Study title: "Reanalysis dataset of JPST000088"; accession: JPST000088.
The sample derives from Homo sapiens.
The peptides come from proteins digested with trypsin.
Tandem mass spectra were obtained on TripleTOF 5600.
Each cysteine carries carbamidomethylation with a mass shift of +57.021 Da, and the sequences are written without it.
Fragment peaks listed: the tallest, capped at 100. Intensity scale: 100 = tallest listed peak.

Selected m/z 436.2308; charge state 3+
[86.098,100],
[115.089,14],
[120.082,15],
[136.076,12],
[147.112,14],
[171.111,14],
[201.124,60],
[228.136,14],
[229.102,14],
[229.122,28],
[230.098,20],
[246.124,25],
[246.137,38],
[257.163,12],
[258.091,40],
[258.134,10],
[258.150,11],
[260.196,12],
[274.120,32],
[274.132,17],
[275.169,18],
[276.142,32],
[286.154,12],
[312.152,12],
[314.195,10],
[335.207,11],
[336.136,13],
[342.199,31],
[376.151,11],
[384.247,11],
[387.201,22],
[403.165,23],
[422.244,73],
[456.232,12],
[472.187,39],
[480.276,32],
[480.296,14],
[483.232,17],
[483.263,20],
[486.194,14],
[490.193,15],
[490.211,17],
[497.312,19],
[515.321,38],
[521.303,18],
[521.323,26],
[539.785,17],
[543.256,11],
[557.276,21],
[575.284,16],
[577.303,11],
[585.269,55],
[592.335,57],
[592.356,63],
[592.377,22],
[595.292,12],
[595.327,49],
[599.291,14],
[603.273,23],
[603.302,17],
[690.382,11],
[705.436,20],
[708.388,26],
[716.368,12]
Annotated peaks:
immonium L/I	86.098
immonium Y	136.076
y1	147.112
a2	201.124
b2	229.122
y2	260.196
b3	342.199
y4	480.276
y8²⁺	483.232
y9²⁺	539.785
y5-H2O	577.303
b5	599.291
y6-H2O	690.382
y6	708.388
Peptide call: DILPCLDGYLK (confidence 99%)
Calculated mass: 1305.6639 Da
Error: +5.1 ppm
Bond coverage: 6 of 10
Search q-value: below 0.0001
Protein: DNA-dependent protein kinase catalytic subunit (PRKDC, P78527)
Stretches of unproven order: D1-I2, P4-C5, L6-D7, G8-Y9